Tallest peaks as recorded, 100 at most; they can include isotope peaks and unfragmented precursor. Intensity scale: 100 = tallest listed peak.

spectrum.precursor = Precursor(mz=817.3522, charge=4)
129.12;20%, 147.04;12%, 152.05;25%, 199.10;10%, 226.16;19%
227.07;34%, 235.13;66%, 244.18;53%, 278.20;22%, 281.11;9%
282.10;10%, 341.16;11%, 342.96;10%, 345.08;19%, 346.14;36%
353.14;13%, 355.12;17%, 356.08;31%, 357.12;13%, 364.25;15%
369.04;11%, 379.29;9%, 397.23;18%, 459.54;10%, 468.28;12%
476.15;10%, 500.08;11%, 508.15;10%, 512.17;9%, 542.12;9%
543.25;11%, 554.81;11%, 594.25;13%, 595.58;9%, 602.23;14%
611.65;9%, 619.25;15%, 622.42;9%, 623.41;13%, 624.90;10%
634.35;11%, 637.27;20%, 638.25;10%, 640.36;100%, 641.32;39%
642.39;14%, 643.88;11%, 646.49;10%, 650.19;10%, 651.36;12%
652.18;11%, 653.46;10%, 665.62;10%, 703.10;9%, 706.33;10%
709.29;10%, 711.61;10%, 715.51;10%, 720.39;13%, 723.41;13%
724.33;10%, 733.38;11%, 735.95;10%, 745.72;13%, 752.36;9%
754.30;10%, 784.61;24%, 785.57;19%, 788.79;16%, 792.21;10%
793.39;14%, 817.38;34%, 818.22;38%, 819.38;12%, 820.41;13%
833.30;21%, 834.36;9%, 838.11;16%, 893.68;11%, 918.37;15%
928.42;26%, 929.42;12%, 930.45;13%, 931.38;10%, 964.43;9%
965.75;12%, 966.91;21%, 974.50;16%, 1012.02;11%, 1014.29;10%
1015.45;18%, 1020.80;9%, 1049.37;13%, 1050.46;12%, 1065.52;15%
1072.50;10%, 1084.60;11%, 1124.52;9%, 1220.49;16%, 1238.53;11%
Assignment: HPEEGSPMSDGNPEHPSGQSHGPPT[+79.9663]PPTTPK
ID confidence: probable
PTMs: phosphorylation on T25
Elemental formula: C134H201N40O52PS
Calculated monoisotopic mass: 3265.3772 Da
Bonds covered: 13 of 30
Source protein: Transcription factor SOX-10 (Sox10, Q04888)
Residues: 216-246
Stretches of unproven order: H1-P2, E4-S6, P7-G11, P13-H15, P16-H21, P24-T25, P27-T29
Peak annotations: y6 640.36 | b2 235.13 | y2 244.18 | y6 M+1 641.32 | b3-H2O 346.14 | y16++ 833.30 | b6 637.27 | y1-H2O 129.12 | y2-H2O 226.16 | y9 1015.45 | y10-H3PO4 974.50 | b12-H2O 1220.49 | y8 918.37 | b3 364.25 | b6-H2O 619.25 | y7-H3PO4 723.41 | y8-H3PO4 820.41 | b10-H2O 1049.37 | y1 147.04 | y5 543.25 | b12 1238.53 | b6 M+1 638.25 | a7 706.33 | y10 1072.50 | b11 1124.52

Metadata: Organism(s): Mus musculus. Spectra from Orbitrap Fusion Lumos. Fragment m/z values are accurate only to about 0.5.